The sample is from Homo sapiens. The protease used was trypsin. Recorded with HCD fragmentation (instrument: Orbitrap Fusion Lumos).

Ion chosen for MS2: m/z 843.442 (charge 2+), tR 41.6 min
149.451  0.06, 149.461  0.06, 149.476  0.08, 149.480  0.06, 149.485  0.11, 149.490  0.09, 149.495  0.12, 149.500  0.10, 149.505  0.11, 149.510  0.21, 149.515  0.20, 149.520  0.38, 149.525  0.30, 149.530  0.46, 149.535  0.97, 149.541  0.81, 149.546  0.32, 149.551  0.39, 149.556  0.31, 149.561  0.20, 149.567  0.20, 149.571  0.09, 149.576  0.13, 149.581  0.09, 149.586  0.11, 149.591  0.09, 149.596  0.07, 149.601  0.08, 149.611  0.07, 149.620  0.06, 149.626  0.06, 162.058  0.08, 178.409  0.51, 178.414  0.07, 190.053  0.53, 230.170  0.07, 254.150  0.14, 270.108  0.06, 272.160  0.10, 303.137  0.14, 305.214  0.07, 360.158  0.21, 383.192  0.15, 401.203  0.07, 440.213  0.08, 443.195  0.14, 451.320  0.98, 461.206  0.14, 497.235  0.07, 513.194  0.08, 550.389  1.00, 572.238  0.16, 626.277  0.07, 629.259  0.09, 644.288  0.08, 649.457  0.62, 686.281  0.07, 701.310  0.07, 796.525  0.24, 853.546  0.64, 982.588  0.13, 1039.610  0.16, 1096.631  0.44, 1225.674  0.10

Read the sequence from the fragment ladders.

From precursor m/z 843.442 and charge 2+, the neutral mass comes to 1684.869 Da.

y series (read from the C-terminus; start 19.018, water plus a proton):
y1 451.320: +432.302 = K(+304.21)
y2 550.389: +99.069 = V
y3 649.457: +99.068 = V
y4 796.525: +147.068 = F
y5 853.546: +57.021 = G
y6 982.588: +129.042 = E
y7 1039.610: +57.022 = G
y8 1096.631: +57.021 = G
y9 1225.674: +129.043 = E
Between the last y ion and the whole peptide (MH+): 460.20 = a gap of unknown composition

b series (read from the N-terminus; start 1.007, a proton):
b1 190.053: +189.046 = M(+15.99) with the terminal +42.01
b2 303.137: +113.084 = L/I
b3 360.158: +57.021 = G
b4 461.206: +101.048 = T

So the match is (ac)-M(ox)LGTEGGEGFVVK(tmtpro), and its mass works out to 1684.867 Da. These steps cannot tell L from I.

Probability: 0.99
What each peak is: 451.32 y1 +K(tmtpro); 550.39 y2 +V; 649.46 y3 +V; 796.53 y4 +F; 853.55 y5 +G; 982.59 y6 +E; 1039.61 y7 +G; 1096.63 y8 +G; 1225.67 y9 +E; 190.05 b1 +(ac)-M(ox); 303.14 b2 +L; 360.16 b3 +G; 461.21 b4 +T; 443.20 b4-H2O; 572.24 b5-H2O; 629.26 b6-H2O; 686.28 b7-H2O; 162.06 a1; 254.15 int(LGT-H2O); 272.16 int(LGT); 401.20 int(LGTE); 305.21 intact tag